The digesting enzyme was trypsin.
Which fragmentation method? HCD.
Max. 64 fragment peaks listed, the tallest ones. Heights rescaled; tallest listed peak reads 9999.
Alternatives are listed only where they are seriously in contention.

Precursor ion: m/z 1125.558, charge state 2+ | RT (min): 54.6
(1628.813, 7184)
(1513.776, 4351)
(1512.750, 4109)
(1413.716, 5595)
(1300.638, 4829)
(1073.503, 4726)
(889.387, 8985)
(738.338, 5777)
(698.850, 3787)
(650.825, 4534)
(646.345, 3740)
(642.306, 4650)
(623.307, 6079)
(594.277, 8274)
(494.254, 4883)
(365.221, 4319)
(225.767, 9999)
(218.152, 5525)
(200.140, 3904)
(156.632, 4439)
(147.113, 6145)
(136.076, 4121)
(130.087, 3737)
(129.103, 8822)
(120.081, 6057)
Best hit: GAYDRNPDLANLLVDEEFAK, probability 0.99
Monoisotopic mass: 2249.0964 Da
Share of listed intensity explained: 72%
Bonds covered: 10 of 19
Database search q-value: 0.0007
Measured neutral mass: 2249.101 Da
Residues whose order the peaks leave open: G1-D8, L9-A10
Marked peaks:
* 120.08 = F immonium
* 129.10 = y1-H2O
* 130.09 = y1-NH3
* 136.08 = Y immonium
* 147.11 = y1
* 200.14 = y2-H2O
* 218.15 = y2
* 365.22 = y3
* 594.28 = b11 2+
* 623.31 = y5
* 642.31 = b12-NH3 2+
* 650.83 = b12 2+
* 698.85 = b13-NH3 2+
* 738.34 = y6
* 889.39 = b8
* 1073.50 = b10
* 1300.64 = b12
* 1413.72 = b13